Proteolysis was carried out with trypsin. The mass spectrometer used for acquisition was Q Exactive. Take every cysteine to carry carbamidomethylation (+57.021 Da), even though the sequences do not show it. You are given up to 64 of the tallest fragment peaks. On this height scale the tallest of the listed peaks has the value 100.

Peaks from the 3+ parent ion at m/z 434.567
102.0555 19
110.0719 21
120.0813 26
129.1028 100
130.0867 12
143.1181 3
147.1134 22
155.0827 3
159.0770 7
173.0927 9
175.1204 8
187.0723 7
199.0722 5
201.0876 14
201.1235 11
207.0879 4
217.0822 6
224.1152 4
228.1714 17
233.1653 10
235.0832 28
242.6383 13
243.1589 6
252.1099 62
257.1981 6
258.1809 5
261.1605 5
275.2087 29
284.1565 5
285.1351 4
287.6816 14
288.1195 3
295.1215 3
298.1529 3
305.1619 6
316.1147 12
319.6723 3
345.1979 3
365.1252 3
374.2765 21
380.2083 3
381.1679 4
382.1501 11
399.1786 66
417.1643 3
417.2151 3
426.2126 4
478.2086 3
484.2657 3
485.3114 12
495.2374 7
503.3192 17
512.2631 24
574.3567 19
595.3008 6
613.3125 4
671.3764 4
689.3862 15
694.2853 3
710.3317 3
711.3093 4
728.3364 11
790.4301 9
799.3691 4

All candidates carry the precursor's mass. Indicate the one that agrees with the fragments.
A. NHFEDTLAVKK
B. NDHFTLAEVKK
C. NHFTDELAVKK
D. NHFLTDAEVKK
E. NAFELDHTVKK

D, NHFLTDAEVKK. Matches (b and y ions) = 5 for A, 8 for B, 5 for C, 15 for D and 3 for E.

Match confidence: 99%
Assignments: 129.1028: y(1)-H2O; 399.1786: b(3); 252.1099: b(2); 275.2087: y(2); 235.0832: b(2)-NH3; 120.0813: immonium F; 512.2631: b(4); 147.1134: y(1); 374.2765: y(3); 110.0719: immonium H; 102.0555: immonium E; 574.3567: y(5); 503.3192: y(4); 228.1714: int. VK; 689.3862: y(6); 287.6816: y(5)++; 201.0876: int. AE; 130.0867: y(1)-NH3; 316.1147: int. DAE; 485.3114: y(4)-H2O; 382.1501: b(3)-NH3; 728.3364: b(6); 233.1653: int. FL-CO; 790.4301: y(7); 173.0927: int. AE-CO; 187.0723: int. DA; 495.2374: b(4)-NH3; 159.0770: int. DA-CO; 595.3008: b(5)-H2O; 243.1589: y(4)-H2O++; 217.0822: int. TD; 257.1981: y(2)-H2O; 261.1605: int. FL; 199.0722: int. TD-H2O; 258.1809: y(2)-NH3; 381.1679: b(3)-H2O; 711.3093: b(6)-NH3; 285.1351: int. HF; 224.1152: a(2); 671.3764: y(6)-H2O; 613.3125: b(5); 799.3691: b(7); 417.1643: int. TDAE; 484.2657: a(4); 288.1195: int. TDA; 710.3317: b(6)-H2O; 298.1529: b(5)-H2O++; 345.1979: y(6)++